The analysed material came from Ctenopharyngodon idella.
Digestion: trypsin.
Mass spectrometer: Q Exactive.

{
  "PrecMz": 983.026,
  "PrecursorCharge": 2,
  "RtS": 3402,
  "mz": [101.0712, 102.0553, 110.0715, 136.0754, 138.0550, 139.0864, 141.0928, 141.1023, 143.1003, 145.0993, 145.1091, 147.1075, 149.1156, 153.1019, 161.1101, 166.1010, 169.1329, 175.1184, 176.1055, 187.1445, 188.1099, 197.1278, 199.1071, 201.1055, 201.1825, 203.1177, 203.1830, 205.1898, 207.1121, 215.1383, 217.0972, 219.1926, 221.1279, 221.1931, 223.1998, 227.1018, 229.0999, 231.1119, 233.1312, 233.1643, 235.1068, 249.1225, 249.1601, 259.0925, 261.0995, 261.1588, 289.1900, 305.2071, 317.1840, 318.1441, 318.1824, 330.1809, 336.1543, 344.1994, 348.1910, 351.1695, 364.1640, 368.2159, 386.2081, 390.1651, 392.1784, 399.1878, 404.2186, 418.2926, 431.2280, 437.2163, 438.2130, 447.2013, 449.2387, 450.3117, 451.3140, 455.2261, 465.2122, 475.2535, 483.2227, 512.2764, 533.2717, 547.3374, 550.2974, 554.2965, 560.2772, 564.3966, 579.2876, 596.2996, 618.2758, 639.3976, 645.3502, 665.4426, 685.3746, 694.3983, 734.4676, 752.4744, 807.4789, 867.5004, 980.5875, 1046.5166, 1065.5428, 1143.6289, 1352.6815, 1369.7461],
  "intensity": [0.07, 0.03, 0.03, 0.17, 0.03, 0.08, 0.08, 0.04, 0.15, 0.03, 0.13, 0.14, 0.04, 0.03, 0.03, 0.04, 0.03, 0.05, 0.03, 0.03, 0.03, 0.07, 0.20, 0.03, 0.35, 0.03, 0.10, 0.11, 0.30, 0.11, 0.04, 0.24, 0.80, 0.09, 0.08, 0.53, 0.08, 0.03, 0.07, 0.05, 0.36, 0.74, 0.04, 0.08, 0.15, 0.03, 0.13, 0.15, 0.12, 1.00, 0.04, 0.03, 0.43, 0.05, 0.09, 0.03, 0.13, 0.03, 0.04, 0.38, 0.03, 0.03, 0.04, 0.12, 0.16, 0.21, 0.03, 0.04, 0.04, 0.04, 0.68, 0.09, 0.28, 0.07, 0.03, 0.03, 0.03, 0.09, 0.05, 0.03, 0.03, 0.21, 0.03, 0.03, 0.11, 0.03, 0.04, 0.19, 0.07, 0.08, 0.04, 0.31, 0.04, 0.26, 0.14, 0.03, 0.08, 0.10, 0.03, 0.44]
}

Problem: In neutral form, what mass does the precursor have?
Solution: Take the m/z, subtract 1.00728, multiply what remains by 2, and you get 1964.037 Da.

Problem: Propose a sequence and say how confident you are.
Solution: TFSFLPEYLDSTLK[iTRAQ8plex]
ID confidence: 0.99
Alternatives: -

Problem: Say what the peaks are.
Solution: 102.0553 [E immonium], 136.0754 [Y immonium], 187.1445 [int. TL-CO], 197.1278 [int. TL-H2O], 199.1071 [int. PE-CO], 207.1121 [int. FS-CO], 215.1383 [int. TL], 217.0972 [int. FS-H2O], 221.1279 [a(2)], 227.1018 [int. PE], 231.1119 [b(2)-H2O], 233.1643 [int. FL-CO], 235.1068 [int. FS], 249.1225 [b(2)], 261.1588 [int. FL], 318.1441 [b(3)-H2O], 330.1809 [int. SFL-H2O], 336.1543 [b(3)], 348.1910 [int. SFL], 390.1651 [int. PEY], 392.1784 [int. YLD], 451.3140 [y(1)], 455.2261 [a(4)], 465.2122 [b(4)-H2O], 483.2227 [b(4)], 564.3966 [y(2)], 596.2996 [b(5)], 618.2758 [int. PEYLD], 665.4426 [y(3)], 685.3746 [y(9)++], 734.4676 [y(4)-H2O], 752.4744 [y(4)], 867.5004 [y(5)], 980.5875 [y(6)], 1143.6289 [y(7)], 1369.7461 [y(9)]